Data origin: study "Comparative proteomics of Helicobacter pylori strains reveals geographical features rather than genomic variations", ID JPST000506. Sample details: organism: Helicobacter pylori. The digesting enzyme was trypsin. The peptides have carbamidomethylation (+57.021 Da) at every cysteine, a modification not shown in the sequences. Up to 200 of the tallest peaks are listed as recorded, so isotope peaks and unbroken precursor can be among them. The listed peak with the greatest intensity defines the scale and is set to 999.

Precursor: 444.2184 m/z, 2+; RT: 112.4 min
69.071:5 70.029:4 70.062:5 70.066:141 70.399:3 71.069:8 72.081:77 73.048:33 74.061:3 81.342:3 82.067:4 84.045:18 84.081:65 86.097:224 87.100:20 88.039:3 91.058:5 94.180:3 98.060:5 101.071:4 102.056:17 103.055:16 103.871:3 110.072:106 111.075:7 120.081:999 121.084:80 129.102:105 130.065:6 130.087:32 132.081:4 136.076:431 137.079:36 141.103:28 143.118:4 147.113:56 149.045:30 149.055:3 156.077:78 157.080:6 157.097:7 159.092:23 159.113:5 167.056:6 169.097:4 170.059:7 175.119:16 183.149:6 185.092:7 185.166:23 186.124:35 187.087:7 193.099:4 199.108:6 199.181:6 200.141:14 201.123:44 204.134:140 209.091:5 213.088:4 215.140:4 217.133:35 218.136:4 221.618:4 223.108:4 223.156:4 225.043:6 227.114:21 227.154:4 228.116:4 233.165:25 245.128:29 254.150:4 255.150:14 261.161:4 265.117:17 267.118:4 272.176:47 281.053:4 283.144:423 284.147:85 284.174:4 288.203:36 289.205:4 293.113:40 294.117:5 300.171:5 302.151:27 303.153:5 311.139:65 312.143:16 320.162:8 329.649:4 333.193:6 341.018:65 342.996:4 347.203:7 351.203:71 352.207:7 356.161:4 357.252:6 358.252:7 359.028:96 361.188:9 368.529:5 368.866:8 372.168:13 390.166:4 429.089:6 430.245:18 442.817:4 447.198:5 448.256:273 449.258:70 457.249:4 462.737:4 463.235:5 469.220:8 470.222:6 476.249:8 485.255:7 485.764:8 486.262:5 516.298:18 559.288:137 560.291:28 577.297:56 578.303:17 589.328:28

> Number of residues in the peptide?
Its length is 7 residues.

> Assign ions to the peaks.
120.081 -> imm. F | 136.076 -> imm. Y | 283.144 -> a2 | 448.256 -> y4 | 70.066 -> imm. P | 204.134 -> y2 | 559.288 -> y5-H2O | 129.102 -> y1-H2O | 284.147 -> a2 13C | 121.084 -> imm. F 13C | 351.203 -> y3 | 449.258 -> y4 13C | 84.081 -> imm. K-NH3 | 311.139 -> b2 | 577.297 -> y5 | 147.113 -> y1 | 293.113 -> YE internal | 137.079 -> imm. Y 13C | 186.124 -> y2-H2O | 217.133 -> PF-CO internal | 130.087 -> y1-NH3 | 245.128 -> PF internal | 560.291 -> y5-H2O 13C | 302.151 -> PFG internal | 430.245 -> y4-H2O | 84.045 -> imm. E-H2O | 265.117 -> YE-CO internal | 578.303 -> y5 13C | 102.056 -> imm. E | 312.143 -> b2 13C | 71.069 -> imm. P 13C | 352.207 -> y3 13C | 333.193 -> y3-H2O | 303.153 -> PFG internal 13C | 294.117 -> YE internal 13C | 390.166 -> YEP internal | 218.136 -> PF-CO internal 13C

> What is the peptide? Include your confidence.
FYEPFGK (secure, 99%)

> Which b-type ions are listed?
b2.

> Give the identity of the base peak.
You are looking at imm. F at m/z 120.081, which corresponds to the immonium ion of phenylalanine.

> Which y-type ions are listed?
y1, y2, y3, y4 and y5.